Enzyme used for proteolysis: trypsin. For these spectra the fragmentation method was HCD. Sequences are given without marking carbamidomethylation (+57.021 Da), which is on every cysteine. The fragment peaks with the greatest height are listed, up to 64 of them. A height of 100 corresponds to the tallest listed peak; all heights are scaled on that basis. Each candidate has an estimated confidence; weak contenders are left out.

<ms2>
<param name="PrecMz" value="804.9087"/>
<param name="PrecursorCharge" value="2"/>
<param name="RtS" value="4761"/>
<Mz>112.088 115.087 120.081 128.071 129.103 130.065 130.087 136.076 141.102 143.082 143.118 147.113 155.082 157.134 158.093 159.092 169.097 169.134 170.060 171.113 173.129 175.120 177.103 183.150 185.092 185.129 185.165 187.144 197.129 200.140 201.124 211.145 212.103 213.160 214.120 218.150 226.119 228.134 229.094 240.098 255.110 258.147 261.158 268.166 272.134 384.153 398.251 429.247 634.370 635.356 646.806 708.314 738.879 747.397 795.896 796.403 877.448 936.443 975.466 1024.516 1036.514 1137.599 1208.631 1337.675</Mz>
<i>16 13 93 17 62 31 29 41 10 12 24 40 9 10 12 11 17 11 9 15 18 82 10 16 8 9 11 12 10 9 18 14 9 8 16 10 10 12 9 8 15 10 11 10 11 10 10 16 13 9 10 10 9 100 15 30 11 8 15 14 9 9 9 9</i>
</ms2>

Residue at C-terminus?
R (arginine).

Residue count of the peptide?
14 residues long.

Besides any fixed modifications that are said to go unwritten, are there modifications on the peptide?
None to report.

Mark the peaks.
y1 = 175.120, y6 = 634.370, y8 = 877.448, y9 = 1024.516, y10 = 1137.599, y11 = 1208.631, y12 = 1337.675, y13^2 = 747.397, b2 = 272.134, b8 = 975.466, b11^2 = 646.806, y1-NH3 = 158.093, y13-NH3^2 = 738.879, b2-NH3 = 255.110, b3-NH3 = 384.153, precursor-H2O^2 = 795.896, precursor-NH3^2 = 796.403, internal AA-CO = 115.087, internal AA = 143.082, internal VA-CO = 143.118, internal AL-CO = 157.134, internal VA = 171.113, internal AL = 185.129, internal AAA = 214.120, internal LF = 261.158, Imm-R-NH3 = 112.088, Imm-F = 120.081

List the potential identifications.
DREALFNEFVAAAR [almost certain, 99%]

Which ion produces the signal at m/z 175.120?
The peak at m/z 175.120 is assigned to y1, which represents the last residue (R), charge 1+.

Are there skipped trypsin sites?
1 missed, following R2.

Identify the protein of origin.
Transcription elongation regulator 1 (TCERG1, O14776), residues 768 to 781.